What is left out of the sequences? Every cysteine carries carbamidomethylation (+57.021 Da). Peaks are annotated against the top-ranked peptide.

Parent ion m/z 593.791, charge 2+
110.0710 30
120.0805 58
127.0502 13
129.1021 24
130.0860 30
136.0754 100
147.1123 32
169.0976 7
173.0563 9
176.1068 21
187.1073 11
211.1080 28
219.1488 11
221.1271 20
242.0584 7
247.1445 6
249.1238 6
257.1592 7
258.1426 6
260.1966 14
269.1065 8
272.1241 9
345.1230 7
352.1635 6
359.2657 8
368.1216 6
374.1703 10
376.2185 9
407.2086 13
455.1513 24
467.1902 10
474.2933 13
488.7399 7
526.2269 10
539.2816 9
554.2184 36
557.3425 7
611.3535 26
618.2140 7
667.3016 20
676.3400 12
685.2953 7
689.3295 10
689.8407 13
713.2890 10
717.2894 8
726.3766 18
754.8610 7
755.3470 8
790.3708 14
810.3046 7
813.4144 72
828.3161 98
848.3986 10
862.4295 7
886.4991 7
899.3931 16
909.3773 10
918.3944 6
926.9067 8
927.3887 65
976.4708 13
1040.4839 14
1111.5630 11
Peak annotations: 136.0754 [imm. Y], 828.3161 [b7], 813.4144 [y7], 927.3887 [b8], 147.1123 [y1], 110.0710 [imm. H], 130.0860 [y1-NH3], 211.1080 [b2], 611.3535 [y5], 455.1513 [internal SDHD], 129.1021 [y1-H2O], 726.3766 [y6], 899.3931 [a8], 260.1966 [y2], 407.2086 [y7 2+], 474.2933 [y4], 976.4708 [y8], 713.2890 [b6], 909.3773 [b8-H2O], 467.1902 [internal DHDV], 374.1703 [b3], 359.2657 [y3], 488.7399 [y8 2+], 810.3046 [b7-H2O], 685.2953 [a6], 368.1216 [internal DHD], 352.1635 [internal HDV]
Candidate peptides:
1) LN[Ammonia-loss]YSDHDVIK, probability 75%

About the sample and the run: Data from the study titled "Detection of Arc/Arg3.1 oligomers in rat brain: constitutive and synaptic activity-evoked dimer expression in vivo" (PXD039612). Source organism: Rattus norvegicus. Protease for the digest: trypsin. Spectra were acquired by HCD fragmentation; the instrument was Orbitrap Exploris 480.